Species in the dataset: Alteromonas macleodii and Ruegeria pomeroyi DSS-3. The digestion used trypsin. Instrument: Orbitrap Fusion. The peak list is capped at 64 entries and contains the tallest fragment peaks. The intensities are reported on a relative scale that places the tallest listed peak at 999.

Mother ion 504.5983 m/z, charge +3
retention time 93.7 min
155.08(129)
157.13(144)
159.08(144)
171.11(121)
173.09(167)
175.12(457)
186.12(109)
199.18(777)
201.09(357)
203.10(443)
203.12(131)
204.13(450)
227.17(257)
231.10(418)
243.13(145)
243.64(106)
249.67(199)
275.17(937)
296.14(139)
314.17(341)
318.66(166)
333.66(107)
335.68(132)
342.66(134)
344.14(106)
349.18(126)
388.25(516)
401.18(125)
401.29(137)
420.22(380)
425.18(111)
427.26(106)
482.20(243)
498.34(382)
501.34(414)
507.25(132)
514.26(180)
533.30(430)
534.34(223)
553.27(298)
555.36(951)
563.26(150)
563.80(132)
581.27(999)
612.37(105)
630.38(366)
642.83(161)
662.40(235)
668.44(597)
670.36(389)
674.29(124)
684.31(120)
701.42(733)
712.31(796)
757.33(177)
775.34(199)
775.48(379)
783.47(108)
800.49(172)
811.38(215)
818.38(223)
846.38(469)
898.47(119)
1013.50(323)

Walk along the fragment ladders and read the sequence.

The precursor at m/z 504.5983 with charge 3+ has a neutral mass of 1510.773 Da.

y ions, from the C-terminus, starting at water plus a proton (19.018):
y2 204.13: +185.11 = a gap (could be G + K, in either order)
y3 275.17: +71.04 = A
y4 388.25: +113.08 = L/I
y5 501.34: +113.09 = L/I
y6 630.38: +129.04 = E
y7 701.42: +71.04 = A
y8 800.49: +99.07 = V
From: last y ion; to: whole peptide (MH+); difference: 711.29 = a gap, not read here

Take a proton (1.007) as the start and read the b series from the N-terminus:
b2 159.08: +158.07 = a gap (could be A + S, or G + T, in either order)
b4 425.18: +266.10 = a gap (could be E + H, in either order)
b5 482.20: +57.02 = G
b6 581.27: +99.07 = V
b7 712.31: +131.04 = M
b8 811.38: +99.07 = V

Together the steps give [158.07][266.10]GVMVAELLA[185.11], with each open stretch written as its mass. Read L as L or I.

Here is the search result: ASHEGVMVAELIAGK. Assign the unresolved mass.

AS accounts for the 158.07 gap (calc. 158.069).
HE accounts for the 266.10 gap (calc. 266.102).
GK accounts for the 185.11 gap (calc. 185.116).
Total: 1510.781 Da calculated, 1510.773 Da from the precursor.

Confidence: very strong
Matched peaks: [(159.08, "b2"), (186.12, "y2-18"), (204.13, "y2"), (275.17, "y3"), (314.17, "AEL internal"), (388.25, "y4"), (425.18, "b4"), (427.26, "AELI internal"), (482.20, "b5"), (501.34, "y5"), (553.27, "a6"), (563.26, "b6-18"), (581.27, "b6"), (612.37, "y6-18"), (630.38, "y6"), (684.31, "a7"), (701.42, "y7"), (712.31, "b7"), (783.47, "y8-17"), (800.49, "y8"), (811.38, "b8")]
Probably mixed in: DREIC(+57.02)TAIGPLLR, charge 3, m/z 505.28; its peaks: y1 175.12, b3 401.18, y3 401.29, y4 498.34, b4 514.26, y5 555.36, y6 668.44, b5 674.29, b6 775.34, b7 846.38